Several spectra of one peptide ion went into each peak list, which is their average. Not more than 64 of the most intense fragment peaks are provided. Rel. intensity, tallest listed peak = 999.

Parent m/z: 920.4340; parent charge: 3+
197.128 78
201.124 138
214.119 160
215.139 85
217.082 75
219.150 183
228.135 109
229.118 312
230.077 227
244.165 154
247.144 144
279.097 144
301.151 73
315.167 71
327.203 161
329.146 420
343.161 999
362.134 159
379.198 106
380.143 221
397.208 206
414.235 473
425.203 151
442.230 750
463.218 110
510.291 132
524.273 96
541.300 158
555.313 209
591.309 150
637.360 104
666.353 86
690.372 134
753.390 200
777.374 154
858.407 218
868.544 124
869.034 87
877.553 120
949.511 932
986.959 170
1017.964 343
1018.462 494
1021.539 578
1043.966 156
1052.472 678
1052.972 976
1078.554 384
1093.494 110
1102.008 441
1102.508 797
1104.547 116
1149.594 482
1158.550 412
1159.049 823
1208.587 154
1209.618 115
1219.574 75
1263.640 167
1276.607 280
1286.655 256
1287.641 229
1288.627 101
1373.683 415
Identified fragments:
m/z 666.353: y6
m/z 753.390: y7
m/z 949.511: y9
m/z 1078.554: y10
m/z 1149.594: y11
m/z 1286.655: y12
m/z 1373.683: y13
m/z 230.077: b2
m/z 329.146: b3
m/z 442.230: b4
m/z 541.300: b5
m/z 425.203: b4-NH3
m/z 524.273: b5-NH3
m/z 301.151: a3
m/z 414.235: a4
m/z 327.203: int. NVL
m/z 397.208: int. AEPV
m/z 1287.641: y12 isotope
m/z 1288.627: y12 2nd isotope
Proposed peptides:
- DNVLVC(+57.02)PNSNC(+57.02)ISHAEPVSSSFAVR	90%
Modifications: carbamidomethylation on C6 and carbamidomethylation on C11
Molecular formula: C115H183N35O40S2
Monoisotopic mass: 2758.2803 Da
Matched intensity: 33%
Bond coverage: 11 of 24
Protein: Aspartate carbamoyltransferase regulatory chain (pyrI, P0A7F3)
Residues: 104-128
Species: Escherichia coli
Stretches of unproven order: D1-N2, C6-I12, P17-V18, S20-R25

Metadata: The sample analysed here came from Escherichia coli. Peptides were fragmented with HCD.